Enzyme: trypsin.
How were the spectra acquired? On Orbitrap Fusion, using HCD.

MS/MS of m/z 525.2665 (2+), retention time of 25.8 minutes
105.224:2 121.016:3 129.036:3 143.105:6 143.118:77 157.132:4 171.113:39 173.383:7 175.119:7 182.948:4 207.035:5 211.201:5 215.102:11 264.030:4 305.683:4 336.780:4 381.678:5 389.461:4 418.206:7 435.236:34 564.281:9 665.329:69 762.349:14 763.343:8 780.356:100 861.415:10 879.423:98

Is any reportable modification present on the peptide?
No modification to report.

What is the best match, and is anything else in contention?
GIVDTEPYR 99%

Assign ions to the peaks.
a2 143.12
b2 171.11
y1 175.12
internal VD 215.10
y6-H2O 2+ 381.68
y3-NH3 418.21
y3 435.24
y4 564.28
y5 665.33
y6-H2O 762.35
y6 780.36
y7-H2O 861.42
y7 879.42

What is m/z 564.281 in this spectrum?
The peak at m/z 564.281 comes from y4, that is, the last 4 residues (EPYR), charge 1+.